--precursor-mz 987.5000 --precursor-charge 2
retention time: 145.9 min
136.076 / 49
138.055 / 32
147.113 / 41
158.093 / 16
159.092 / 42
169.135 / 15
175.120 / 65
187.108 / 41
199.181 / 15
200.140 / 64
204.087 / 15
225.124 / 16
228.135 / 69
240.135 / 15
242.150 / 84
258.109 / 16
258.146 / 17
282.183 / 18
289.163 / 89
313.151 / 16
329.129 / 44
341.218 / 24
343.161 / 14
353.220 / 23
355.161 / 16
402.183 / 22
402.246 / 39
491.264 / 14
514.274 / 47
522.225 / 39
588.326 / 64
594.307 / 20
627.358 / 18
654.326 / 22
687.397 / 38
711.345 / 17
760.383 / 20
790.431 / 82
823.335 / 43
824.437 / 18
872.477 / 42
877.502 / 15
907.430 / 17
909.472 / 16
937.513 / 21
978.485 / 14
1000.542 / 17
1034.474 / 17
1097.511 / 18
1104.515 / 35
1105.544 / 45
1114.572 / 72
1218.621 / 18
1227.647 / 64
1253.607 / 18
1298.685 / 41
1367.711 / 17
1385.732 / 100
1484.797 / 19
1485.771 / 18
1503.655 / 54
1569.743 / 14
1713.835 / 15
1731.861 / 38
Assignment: IQC[Carbamidomethyl]SVSALNQGQVWIGGR picked at isotope +1
ID confidence: 0.90
Modifications: carbamidomethylation on C3; Chemical formula: C84H137N27O26S; Theoretical neutral mass: 1971.9949 Da; Backbone bonds with an ion: 14 of 17; From protein: Bone marrow proteoglycan (PRG2, P13727); Protein's organism: Homo sapiens; Order taken from the database: I1-Q2, G11-Q12
Annotation: 158.093 = y1-NH3+ | 159.092 = W immonium | 175.120 = y1+ | 187.108 = int(SV) | 200.140 = int(LN-CO) | 225.124 = b2-NH3+ | 228.135 = int(LN) | 240.135 = int(VSA-H2O) | 242.150 = b2+ | 258.146 = int(VSA) | 289.163 = y3+ | 402.183 = b3+ | 402.246 = y4+ | 588.326 = y5+ | 687.397 = y6+ | 872.477 = y8+ | 978.485 = parent-NH3++ | 1000.542 = y9+ | 1114.572 = y10+ | 1227.647 = y11+ | 1298.685 = y12+ | 1367.711 = y13-H2O+ | 1385.732 = y13+ | 1484.797 = y14+ | 1713.835 = y16-H2O+ | 1731.861 = y16+

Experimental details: Sample from Homo sapiens. Conditions of this sample: material: colon mucosa biopsy (sigmoid); clinical group: ulcerative colitis (non-inflamed tissue); method: nanoLC C18, Q Exactive Plus, positive DDA, label-free. Peptides were generated by digestion with trypsin. The data were collected using HCD fragmentation.